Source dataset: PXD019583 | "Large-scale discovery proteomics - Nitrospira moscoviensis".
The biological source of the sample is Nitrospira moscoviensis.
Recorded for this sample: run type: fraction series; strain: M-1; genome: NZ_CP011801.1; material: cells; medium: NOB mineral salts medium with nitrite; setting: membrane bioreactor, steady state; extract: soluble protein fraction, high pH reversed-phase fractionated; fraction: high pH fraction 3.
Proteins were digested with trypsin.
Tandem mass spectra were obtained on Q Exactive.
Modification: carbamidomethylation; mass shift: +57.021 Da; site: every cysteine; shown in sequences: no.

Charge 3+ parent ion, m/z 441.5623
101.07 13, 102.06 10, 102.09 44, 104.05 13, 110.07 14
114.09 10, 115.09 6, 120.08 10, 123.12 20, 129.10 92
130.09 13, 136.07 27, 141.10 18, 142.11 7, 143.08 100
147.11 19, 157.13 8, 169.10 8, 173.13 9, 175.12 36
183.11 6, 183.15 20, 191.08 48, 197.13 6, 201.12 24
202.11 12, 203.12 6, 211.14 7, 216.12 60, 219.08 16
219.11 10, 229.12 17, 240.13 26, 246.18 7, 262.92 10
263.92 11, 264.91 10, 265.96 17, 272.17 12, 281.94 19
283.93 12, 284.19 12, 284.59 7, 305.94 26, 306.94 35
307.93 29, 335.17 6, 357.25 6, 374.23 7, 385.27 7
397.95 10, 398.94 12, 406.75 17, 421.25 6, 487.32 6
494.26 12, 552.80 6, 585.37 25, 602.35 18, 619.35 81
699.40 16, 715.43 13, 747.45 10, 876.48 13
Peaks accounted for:
175.12  y1+ +R
421.25  y3+ +FV
619.35  y5+ +PT
747.45  y6+ +K
374.23  y6++
876.48  y7+ +E
552.80  y9++ +VE
219.08  b2+ +SM
494.26  y8-H2O++
191.08  a2+
102.06  imm E
104.05  imm M
120.08  imm F
Interpretation: SMVEEKPTFVR
Reliability: 99%
Mods: none; Formula: C58H95N15O18S; Calculated mass: 1321.6700 Da; Precursor mass error: -3.7 ppm; Bond coverage: 6 of 10; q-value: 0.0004; Protein: histidine kinase (NITMOv2_0155, A0A0K2G6N8); Position in protein: 121-131; Organism: Nitrospira moscoviensis; Precursor neutral mass: 1321.665 Da; Stretches of unproven order: S1-M2, V3-E4, P7-T8, F9-V10